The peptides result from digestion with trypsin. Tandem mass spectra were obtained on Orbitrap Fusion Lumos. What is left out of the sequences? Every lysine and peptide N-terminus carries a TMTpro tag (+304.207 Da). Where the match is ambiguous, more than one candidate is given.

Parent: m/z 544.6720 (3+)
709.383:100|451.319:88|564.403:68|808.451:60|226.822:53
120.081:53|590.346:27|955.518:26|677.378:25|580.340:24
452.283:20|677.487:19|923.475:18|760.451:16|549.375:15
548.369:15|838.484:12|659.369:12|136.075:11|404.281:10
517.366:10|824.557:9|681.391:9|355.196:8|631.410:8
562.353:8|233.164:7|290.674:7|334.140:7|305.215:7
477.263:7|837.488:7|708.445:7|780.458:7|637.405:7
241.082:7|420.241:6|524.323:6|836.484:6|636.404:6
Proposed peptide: FQEVFILK
Certainty: 0.99
Next best: none in contention
Calculated mass: 1630.9944 Da
Precursor error: -0.1 ppm
Bonds covered: 7 of 7
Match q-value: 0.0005
Observed mass: 1630.994 Da
Fragment matches:
709.383:100 "b3"|451.319:88 "y1"|564.403:68 "y2"|808.451:60 "b4"|226.822:53 "?"
120.081:53 "Imm-F"|590.346:27 "?"|955.518:26 "b5"|677.378:25 "?"|580.340:24 "b2"
452.283:20 "b1"|677.487:19 "y3"|923.475:18 "?"|760.451:16 "?"|549.375:15 "?"
548.369:15 "?"|838.484:12 "?"|659.369:12 "?"|136.075:11 "?"|404.281:10 "?"
517.366:10 "?"|824.557:9 "y4"|681.391:9 "a3"|355.196:8 "?"|631.410:8 "?"
562.353:8 "?"|233.164:7 "?"|290.674:7 "?"|334.140:7 "?"|305.215:7 "cleaved tag"
477.263:7 "?"|837.488:7 "?"|708.445:7 "?"|780.458:7 "a4"|637.405:7 "?"
241.082:7 "?"|420.241:6 "?"|524.323:6 "?"|836.484:6 "?"|636.404:6 "?"